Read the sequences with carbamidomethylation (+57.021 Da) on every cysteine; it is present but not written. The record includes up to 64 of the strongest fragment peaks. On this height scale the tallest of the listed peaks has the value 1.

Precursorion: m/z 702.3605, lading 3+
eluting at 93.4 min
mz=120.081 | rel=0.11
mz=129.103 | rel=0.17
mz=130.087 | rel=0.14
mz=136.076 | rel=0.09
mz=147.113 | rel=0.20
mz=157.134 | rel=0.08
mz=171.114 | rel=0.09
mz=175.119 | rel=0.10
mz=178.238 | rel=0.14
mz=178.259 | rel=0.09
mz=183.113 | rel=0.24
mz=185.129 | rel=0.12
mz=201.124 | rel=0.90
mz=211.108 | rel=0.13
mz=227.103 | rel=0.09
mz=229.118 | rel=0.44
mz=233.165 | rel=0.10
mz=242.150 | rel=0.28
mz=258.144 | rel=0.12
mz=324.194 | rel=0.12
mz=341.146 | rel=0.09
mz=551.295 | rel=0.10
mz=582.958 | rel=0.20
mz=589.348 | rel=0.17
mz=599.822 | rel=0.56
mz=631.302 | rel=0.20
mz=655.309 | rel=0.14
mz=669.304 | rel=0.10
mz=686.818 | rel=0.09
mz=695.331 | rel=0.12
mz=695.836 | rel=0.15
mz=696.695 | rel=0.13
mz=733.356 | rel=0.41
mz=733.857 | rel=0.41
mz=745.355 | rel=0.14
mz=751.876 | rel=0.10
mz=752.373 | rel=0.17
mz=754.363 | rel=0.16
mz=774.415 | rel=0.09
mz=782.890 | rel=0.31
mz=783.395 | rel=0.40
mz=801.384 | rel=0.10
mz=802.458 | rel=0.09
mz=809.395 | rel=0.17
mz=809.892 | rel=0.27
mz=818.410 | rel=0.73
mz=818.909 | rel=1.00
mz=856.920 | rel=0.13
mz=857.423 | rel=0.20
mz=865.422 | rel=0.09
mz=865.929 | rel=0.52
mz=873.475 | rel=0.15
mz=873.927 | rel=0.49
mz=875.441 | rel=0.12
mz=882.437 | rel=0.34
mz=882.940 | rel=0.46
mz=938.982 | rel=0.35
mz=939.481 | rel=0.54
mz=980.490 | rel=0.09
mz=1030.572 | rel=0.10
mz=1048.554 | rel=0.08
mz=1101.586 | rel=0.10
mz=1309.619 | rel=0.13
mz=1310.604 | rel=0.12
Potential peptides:
1. EVLQAVGVPLVVVGCGDVEK with a calcium ion in place of two protons (+37.947 Da); the site is not settled - 40%
Assigned peaks: 147.11 is y1, 1309.62 is y12, 655.31 is y12++, 733.36 is y14++, 782.89 is y15++, 818.41 is y16++, 882.44 is y17++, 938.98 is y18++, 229.12 is b2, 129.10 is y1-H2O, 130.09 is y1-NH3, 258.14 is y2-H2O, 695.84 is y13-H2O++, 809.89 is y16-NH3++, 873.93 is y17-NH3++, 211.11 is b2-H2O, 324.19 is b3-H2O, 201.12 is a2, 733.86 is y14++ iso1, 783.40 is y15++ iso1, 818.91 is y16++ iso1, 882.94 is y17++ iso1, 939.48 is y18++ iso1

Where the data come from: Sample source (organism): Moorella thermoacetica ATCC 39073. Proteins extracted with 1% SDS and 8 M urea, sonicated, trypsin digested, C18 spin column cleanup; EASY-nano-LC 1200 coupled to Orbitrap Fusion Lumos, DDA, label-free. The sample: strain: ATCC 39073. Protease used: trypsin. Acquisition: HCD on Orbitrap Fusion Lumos.